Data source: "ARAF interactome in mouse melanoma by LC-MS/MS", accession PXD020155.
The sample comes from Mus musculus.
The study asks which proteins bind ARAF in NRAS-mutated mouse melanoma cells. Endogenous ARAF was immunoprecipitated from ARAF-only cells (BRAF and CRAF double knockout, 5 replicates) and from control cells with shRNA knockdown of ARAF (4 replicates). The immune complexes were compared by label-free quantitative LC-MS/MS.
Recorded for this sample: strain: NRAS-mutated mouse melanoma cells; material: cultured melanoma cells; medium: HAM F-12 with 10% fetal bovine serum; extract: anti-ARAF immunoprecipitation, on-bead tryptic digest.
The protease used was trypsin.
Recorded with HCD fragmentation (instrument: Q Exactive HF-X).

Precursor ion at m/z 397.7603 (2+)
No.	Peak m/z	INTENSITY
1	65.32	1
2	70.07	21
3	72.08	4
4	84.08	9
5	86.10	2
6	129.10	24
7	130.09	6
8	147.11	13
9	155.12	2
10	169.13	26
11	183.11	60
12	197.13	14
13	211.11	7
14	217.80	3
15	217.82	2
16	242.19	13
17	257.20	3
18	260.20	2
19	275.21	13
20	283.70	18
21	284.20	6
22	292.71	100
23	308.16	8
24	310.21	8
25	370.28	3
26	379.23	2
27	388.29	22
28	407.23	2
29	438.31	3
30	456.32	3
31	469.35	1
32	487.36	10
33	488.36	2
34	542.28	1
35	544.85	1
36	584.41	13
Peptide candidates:
  (pyro)-QVPVLKK (confidence 0.99)
Modifications: cyclisation to pyroglutamate on the N-terminus; Calculated mass: 793.5062 Da; Intensity explained: 90%; Cleavages seen: 5 of 6; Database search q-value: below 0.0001; Protein match: 2-oxoglutarate dehydrogenase-like, mitochondrial (Ogdhl, E9Q7L0); Protein positions: 539-545; Order not shown by the fragments: Q1-V2
Peak labels: y5++ at 292.71, a2+ at 183.11, VP-CO internal at 169.13, y1-H2O+ at 129.10, y3+ at 388.29, imm P at 70.07, VP internal at 197.13, y5+ at 584.41, y1+ at 147.11, y2+ at 275.21, LK internal at 242.19, y4+ at 487.36, imm K-NH3 at 84.08, PVL internal at 310.21, b3+ at 308.16, b2+ at 211.11, y1-NH3+ at 130.09, imm V at 72.08, y3-H2O+ at 370.28, PVLK internal at 438.31, y2-H2O+ at 257.20, a4+ at 379.23, b4+ at 407.23, imm L/I at 86.10, y4-H2O+ at 469.35